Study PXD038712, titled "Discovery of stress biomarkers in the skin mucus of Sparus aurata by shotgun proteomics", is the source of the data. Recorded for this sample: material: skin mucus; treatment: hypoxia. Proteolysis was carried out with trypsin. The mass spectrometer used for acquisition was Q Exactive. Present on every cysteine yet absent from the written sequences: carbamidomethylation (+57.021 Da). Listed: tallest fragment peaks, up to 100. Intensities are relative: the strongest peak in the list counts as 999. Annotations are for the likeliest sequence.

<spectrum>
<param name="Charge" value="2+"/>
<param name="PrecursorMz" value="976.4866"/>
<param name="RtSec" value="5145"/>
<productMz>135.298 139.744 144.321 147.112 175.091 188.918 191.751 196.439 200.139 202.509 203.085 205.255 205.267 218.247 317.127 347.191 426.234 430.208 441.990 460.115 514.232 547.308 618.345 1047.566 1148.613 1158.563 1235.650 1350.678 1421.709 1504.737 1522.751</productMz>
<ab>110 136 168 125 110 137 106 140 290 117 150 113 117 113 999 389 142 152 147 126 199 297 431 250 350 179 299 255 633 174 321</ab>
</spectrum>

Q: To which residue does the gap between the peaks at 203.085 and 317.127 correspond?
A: Gap 114.042: asparagine (N), residue mass 114.043.

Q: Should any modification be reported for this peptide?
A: None to report.

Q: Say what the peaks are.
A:
- 147.112: y1
- 175.091: a2
- 203.085: b2
- 317.127: b3
- 347.191: y3
- 430.208: b4
- 514.232: b5-NH3
- 547.308: y5
- 618.345: y6
- 1047.566: y11
- 1148.613: y12
- 1235.650: y13
- 1350.678: y14
- 1421.709: y15
- 1504.737: y16-H2O
- 1522.751: y16

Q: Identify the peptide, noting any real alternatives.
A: MANLTADSTASSAIATVAEK - secure, 99%

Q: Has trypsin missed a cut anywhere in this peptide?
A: No.

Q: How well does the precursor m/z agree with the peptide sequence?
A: theoretical_mz=976.4857; error=+0.9 ppm.

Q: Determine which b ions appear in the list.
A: b2, b3 and b4.